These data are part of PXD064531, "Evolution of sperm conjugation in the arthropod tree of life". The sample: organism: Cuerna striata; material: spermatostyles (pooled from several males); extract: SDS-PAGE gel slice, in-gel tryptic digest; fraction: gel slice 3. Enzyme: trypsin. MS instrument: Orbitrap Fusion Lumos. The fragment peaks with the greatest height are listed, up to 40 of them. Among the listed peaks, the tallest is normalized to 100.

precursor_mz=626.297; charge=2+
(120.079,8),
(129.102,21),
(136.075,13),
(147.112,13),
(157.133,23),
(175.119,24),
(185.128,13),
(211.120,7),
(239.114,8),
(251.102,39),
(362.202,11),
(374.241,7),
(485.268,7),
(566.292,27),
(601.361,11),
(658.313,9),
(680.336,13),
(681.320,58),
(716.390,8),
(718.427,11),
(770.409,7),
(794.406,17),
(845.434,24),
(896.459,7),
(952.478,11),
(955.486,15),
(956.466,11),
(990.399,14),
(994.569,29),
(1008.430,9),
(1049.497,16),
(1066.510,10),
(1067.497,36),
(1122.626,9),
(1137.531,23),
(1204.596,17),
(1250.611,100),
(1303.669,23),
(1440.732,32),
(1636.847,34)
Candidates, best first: {"DYQEDVQNLK": 0.99}
PTMs: none
Molecular formula: C53H82N14O21
Theoretical neutral mass: 1250.5779 Da
Share of listed intensity explained: 22%
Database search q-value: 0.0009
Source protein: Letm1 RBD domain-containing protein (g.16804, A0A1B6F424)
Position in protein: 371-380
Neutral mass: 1250.579 Da
Order not shown by the fragments: D1-Q3, V6-Q7, N8-L9
What each peak is: 147.112 y1; 374.241 y3; 601.361 y5; 716.390 y6; 845.434 y7; 129.102 y1-H2O; 485.268 y4-NH3; 955.486 y8-H2O; 956.466 y8-NH3; 251.102 a2; 136.075 Y immonium